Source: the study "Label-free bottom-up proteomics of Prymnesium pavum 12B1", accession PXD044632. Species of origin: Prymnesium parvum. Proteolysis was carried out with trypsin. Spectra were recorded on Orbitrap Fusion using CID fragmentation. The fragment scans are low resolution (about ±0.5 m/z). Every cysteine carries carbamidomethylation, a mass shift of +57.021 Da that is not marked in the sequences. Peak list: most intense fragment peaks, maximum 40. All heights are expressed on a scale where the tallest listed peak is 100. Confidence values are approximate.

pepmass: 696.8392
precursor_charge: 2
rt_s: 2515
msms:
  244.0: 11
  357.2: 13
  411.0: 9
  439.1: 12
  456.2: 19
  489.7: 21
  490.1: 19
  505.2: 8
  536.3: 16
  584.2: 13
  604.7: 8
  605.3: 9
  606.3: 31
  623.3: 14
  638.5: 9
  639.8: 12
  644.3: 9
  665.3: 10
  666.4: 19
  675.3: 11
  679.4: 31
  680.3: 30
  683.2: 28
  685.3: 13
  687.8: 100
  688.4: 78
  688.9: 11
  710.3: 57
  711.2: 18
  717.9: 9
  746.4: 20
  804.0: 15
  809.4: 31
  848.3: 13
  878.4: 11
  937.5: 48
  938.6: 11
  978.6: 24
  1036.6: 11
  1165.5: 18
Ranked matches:
1. QDLVQVSSTCQK	confident, 99%
Modifications: only the fixed ones
Molecular formula: C56H97N17O22S
Precursor mass error: -5.5 ppm
Explained intensity: 49%
Bonds covered: 7 of 11
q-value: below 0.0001
From protein: Bardet-Biedl syndrome 7 protein homolog (AB1Y20_019408, A0AB34JUY1)
Measured neutral mass: 1391.664 Da
Residues the ladder does not order: Q1-D2, T9-K12
Fragment assignments:
| m/z | ion |
|---|---|
| 244.0 | b2 |
| 357.2 | b3 |
| 456.2 | b4 |
| 536.3 | y4 |
| 584.2 | b5 |
| 605.3 | y5-H2O |
| 623.3 | y5 |
| 666.4 | b6-NH3 |
| 683.2 | b6 |
| 687.8 | precursor-H2O++ |
| 710.3 | y6 |
| 711.2 | y6 isotope |
| 809.4 | y7 |
| 937.5 | y8 |
| 938.6 | y8 isotope |
| 1036.6 | y9 |